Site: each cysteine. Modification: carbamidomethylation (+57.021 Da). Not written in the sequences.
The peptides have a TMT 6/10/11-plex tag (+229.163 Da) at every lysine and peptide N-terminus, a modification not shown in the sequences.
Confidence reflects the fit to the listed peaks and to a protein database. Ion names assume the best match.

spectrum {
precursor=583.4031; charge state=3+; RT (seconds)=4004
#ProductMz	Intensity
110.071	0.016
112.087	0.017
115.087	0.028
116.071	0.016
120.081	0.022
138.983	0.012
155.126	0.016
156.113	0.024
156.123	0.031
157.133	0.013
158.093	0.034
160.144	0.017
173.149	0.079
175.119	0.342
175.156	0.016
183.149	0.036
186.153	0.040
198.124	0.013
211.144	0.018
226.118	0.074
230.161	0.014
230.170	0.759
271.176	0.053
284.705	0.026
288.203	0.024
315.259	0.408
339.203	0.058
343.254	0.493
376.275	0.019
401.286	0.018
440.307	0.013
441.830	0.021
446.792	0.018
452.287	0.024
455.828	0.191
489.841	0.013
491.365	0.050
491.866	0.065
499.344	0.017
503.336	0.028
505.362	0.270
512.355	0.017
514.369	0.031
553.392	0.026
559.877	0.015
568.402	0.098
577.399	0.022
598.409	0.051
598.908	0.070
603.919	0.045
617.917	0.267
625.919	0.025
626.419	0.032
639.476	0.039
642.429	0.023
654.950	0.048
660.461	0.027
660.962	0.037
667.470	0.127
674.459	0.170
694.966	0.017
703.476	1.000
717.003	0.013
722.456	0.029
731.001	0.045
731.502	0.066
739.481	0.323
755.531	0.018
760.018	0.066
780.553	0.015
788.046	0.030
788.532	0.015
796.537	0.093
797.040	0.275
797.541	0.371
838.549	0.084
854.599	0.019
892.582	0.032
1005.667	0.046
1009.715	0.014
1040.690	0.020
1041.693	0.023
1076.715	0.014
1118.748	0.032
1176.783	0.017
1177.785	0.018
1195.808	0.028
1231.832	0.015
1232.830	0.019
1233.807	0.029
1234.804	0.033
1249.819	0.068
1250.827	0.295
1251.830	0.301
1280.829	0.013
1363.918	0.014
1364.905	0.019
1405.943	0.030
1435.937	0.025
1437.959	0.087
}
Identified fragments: y1 +R at 175.119, y2 +L at 288.203, y3 +I at 401.286, y4 +L at 514.369, y5 +Q at 642.429, y6 +P at 739.481, y7 +V at 838.549, y8 +K at 1195.808, y8^2 at 598.409, y9^2 +I at 654.950, y10 +P at 1405.943, y10^2 at 703.476, b1 +I at 343.254, b2 +P at 440.307, b3 +I at 553.392, b4^2 +K at 455.828, b5 +V at 1009.715, b5^2 at 505.362, b7^2 +PQ at 617.917, b8^2 +L at 674.459, b9^2 +I at 731.001, y1-NH3 at 158.093, y2-NH3 at 271.176, y6-NH3 at 722.456, y10-NH3^2 at 694.966, a1 at 315.259, precursor-H2O^3 at 577.399, internal PI-CO at 183.149, internal PQ-CO at 198.124, internal PI at 211.144, internal PQ at 226.118, internal PQL at 339.203, internal PQLI at 452.287, internal PIK at 568.402, internal PIKV at 667.470, internal PIKVPQ at 892.582, imm R-NH3 at 112.087, whole tag at 230.170, y8^2 iso1 at 598.908, b9^2 iso1 at 731.502
ID: IPIKVPQLILR
Confidence in the match: near certain
Could also be: none close
PTMs: only the fixed ones
Calculated monoisotopic mass: 1747.1853 Da
Matched intensity: 66%
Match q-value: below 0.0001
Precursor neutral mass: 1747.187 Da
Order not fixed by the main ion series: none

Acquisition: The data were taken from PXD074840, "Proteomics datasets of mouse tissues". Sample source (organism): Mus musculus. For digestion, trypsin was used. Acquired on Orbitrap Exploris 240 with HCD.